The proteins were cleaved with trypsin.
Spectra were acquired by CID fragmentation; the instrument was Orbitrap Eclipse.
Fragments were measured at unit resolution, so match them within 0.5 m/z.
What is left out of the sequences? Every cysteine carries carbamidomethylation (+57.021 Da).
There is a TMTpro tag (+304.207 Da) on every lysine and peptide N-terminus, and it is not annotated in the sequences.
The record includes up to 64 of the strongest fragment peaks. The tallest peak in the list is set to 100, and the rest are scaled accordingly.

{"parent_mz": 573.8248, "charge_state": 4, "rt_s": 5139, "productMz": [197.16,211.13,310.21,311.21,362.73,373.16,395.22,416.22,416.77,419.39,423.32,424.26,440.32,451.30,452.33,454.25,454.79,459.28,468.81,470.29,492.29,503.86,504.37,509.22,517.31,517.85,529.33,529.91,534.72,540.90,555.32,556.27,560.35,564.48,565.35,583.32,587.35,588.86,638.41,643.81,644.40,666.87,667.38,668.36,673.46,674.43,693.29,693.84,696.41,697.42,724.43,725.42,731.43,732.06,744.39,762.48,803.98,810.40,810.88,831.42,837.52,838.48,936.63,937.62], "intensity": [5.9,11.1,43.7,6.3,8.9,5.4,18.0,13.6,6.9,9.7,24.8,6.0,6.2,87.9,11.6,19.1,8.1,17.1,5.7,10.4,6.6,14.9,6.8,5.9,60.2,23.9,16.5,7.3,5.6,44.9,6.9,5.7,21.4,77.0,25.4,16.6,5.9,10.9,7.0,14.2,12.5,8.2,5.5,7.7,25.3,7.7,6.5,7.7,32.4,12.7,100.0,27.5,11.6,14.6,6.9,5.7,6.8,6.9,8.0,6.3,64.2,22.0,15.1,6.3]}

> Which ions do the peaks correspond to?
459.28 is y(3) +HFR, 744.39 is y(6) +GLD, 831.42 is y(7) +S, 416.22 is y(7)(2+), 509.22 is y(9)(2+) +GE, 587.35 is y(11)(2+) +GV, 643.81 is y(12)(2+) +L, 693.29 is y(13)(2+) +V, 810.88 is y(15)(2+) +PH, 540.90 is y(15)(3+), 560.35 is b(3) +LAA, 673.46 is b(4) +L, 454.25 is b(6)(2+) +PH, 503.86 is b(7)(2+) +V, 588.86 is b(9)(2+) +LG, 638.41 is b(10)(2+) +V, 666.87 is b(11)(2+) +G, 731.43 is b(12)(2+) +E, 674.43 is b(4) 13C

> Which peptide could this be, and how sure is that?
LAALPHVLGVGESGLDHFR
Confidence: 99%